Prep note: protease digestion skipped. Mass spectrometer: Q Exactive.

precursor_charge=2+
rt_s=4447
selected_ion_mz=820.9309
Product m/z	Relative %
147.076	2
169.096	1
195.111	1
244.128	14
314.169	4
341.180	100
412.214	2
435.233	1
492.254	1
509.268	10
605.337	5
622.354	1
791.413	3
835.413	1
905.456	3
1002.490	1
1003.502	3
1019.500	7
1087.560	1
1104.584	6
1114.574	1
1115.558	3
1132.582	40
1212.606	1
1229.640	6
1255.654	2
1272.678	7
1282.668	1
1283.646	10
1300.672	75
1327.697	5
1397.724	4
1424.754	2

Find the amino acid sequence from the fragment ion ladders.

The precursor at m/z 820.9309, charge 2+, has a neutral mass of 1639.847 Da.

Stepping through the y ions from the C-terminus, beginning from water plus a proton (19.018):
y1 147.076: +128.058 = Q
y2 244.128: +97.052 = P
y3 341.180: +97.052 = P
y4 412.214: +71.034 = A
y5 509.268: +97.054 = P
y6 622.354: +113.086 = L/I
From the final y ion to the full peptide (MH+): 1018.50 = an unresolved gap

The b ions, taken from the N-terminus, build up from a proton (1.007):
b? 435.233: +434.226 = an unresolved gap
b? 492.254: +57.021 = G
b? 605.337: +113.083 = L/I
b? 791.413: +186.076 = W
b? 905.456: +114.043 = N
b? 1019.500: +114.044 = N
b? 1132.582: +113.082 = L/I
b? 1229.640: +97.058 = P
b? 1300.672: +71.032 = A
b? 1397.724: +97.052 = P
From the last b ion to the whole peptide (MH+ - H2O): 225.12 = a gap, perhaps P + Q

From these steps alone: {434.226}GLWNNLPAPPQ. L stands for leucine or isoleucine, which have the same mass.

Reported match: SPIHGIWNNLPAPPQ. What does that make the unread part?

Gap 434.226 -> SPIH (434.228)
Peptide mass: 1639.847 Da (calculated).

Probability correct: 0.99
Interpreted peaks: y1 at 147.076; int PA at 169.096; int PP at 195.111; y2 at 244.128; y3 at 341.180; y4 at 412.214; b4 at 435.233; b5 at 492.254; y5 at 509.268; b6 at 605.337; y6 at 622.354; b7 at 791.413; b8 at 905.456; b9 at 1019.500; a10 at 1104.584; b10-18 at 1114.574; b10-17 at 1115.558; b10 at 1132.582; b11-17 at 1212.606; b11 at 1229.640; a12 at 1272.678; b12-18 at 1282.668; b12-17 at 1283.646; b12 at 1300.672; b13 at 1397.724